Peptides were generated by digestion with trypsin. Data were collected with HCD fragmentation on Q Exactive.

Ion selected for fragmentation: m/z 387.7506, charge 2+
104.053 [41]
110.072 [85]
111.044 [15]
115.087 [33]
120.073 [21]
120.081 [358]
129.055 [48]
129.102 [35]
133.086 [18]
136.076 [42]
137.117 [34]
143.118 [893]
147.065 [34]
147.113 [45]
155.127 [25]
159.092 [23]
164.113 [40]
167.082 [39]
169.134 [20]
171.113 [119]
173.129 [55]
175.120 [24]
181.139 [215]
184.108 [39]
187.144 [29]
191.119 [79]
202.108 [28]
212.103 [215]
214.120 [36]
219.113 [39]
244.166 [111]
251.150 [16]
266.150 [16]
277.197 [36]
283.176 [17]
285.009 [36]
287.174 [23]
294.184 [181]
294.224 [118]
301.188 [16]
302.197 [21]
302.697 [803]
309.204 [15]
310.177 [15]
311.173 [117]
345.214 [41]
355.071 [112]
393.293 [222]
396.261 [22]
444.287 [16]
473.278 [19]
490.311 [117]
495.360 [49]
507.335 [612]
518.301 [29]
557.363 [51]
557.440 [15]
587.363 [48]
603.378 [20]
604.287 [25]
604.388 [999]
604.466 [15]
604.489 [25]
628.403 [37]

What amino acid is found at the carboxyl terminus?
Arginine, i.e. R.

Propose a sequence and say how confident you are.
GIPNVLR(+6.02), probability 99%

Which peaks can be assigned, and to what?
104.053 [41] ?
110.072 [85] ?
111.044 [15] ?
115.087 [33] ?
120.073 [21] ?
120.081 [358] ?
129.055 [48] ?
129.102 [35] ?
133.086 [18] ?
136.076 [42] ?
137.117 [34] ?
143.118 [893] a2+
147.065 [34] ?
147.113 [45] ?
155.127 [25] ?
159.092 [23] ?
164.113 [40] y1-NH3+
167.082 [39] ?
169.134 [20] ?
171.113 [119] b2+
173.129 [55] ?
175.120 [24] ?
181.139 [215] y1+
184.108 [39] internal-PN-CO
187.144 [29] ?
191.119 [79] ?
202.108 [28] ?
212.103 [215] internal-PN
214.120 [36] internal-NV
219.113 [39] ?
244.166 [111] ?
251.150 [16] ?
266.150 [16] ?
277.197 [36] y2-NH3+
283.176 [17] ?
285.009 [36] ?
287.174 [23] ?
294.184 [181] y5-NH3++
294.224 [118] y2+
301.188 [16] ?
302.197 [21] ?
302.697 [803] y5++
309.204 [15] ?
310.177 [15] ?
311.173 [117] internal-PNV
345.214 [41] ?
355.071 [112] ?
393.293 [222] y3+
396.261 [22] ?
444.287 [16] ?
473.278 [19] ?
490.311 [117] y4-NH3+
495.360 [49] ?
507.335 [612] y4+
518.301 [29] ?
557.363 [51] ?
557.440 [15] ?
587.363 [48] y5-NH3+
603.378 [20] ?
604.287 [25] ?
604.388 [999] y5+
604.466 [15] ?
604.489 [25] ?
628.403 [37] ?

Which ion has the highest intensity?
For m/z 604.388, the assignment is y5+: the last 5 residues (PNVLR), charge 1+.

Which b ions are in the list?
b2.

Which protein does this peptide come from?
Cytochrome b-c1 complex subunit 8 (UQCRQ, O14949), residues 34 to 40.

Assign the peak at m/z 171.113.
m/z 171.113 is due to b2+, that is, the first 2 residues (GI), charge 1+.